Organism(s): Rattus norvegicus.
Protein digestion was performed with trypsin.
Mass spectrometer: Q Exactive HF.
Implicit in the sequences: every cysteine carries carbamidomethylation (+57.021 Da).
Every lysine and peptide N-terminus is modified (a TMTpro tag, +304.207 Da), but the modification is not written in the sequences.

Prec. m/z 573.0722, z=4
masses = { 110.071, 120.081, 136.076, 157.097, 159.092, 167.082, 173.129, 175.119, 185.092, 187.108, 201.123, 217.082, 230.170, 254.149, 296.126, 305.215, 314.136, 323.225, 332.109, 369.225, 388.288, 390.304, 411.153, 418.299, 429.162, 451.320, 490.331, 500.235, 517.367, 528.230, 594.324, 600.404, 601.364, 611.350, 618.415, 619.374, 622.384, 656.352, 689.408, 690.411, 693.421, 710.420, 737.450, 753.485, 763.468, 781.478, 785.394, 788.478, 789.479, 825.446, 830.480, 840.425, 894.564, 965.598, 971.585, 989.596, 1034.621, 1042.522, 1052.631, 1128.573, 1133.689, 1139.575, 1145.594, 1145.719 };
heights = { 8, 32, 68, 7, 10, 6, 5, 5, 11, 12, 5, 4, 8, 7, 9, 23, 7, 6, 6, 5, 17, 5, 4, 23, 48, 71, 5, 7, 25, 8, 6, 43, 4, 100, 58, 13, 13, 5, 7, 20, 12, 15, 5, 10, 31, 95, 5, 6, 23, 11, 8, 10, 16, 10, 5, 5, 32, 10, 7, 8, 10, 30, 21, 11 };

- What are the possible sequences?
  - LVTYLASVPSEDVCK [almost certain, 99%]

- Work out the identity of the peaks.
  m/z 136.076: imm Y
m/z 157.097: internal-PS-CO
m/z 167.082: internal-PS-H2O
m/z 173.129: internal-VT-CO
m/z 185.092: internal-PS
m/z 187.108: internal-SV
m/z 201.123: internal-VT
m/z 217.082: internal-SE
m/z 296.126: internal-PSE-H2O
m/z 305.215: whole tag
m/z 314.136: internal-PSE
m/z 332.109: internal-SED
m/z 390.304: a1
m/z 418.299: b1
m/z 429.162: internal-PSED
m/z 451.320: y1
m/z 517.367: b2
m/z 528.230: internal-PSEDV
m/z 594.324: y2-NH3
m/z 600.404: b3-H2O
m/z 611.350: y2
m/z 618.415: b3
m/z 710.420: y3
m/z 753.485: a4
m/z 763.468: b4-H2O
m/z 781.478: b4
m/z 825.446: y4
m/z 894.564: b5
m/z 965.598: b6
m/z 1034.621: b7-H2O
m/z 1052.631: b7
m/z 1133.689: b8-H2O

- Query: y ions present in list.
  y1, y2, y3 and y4.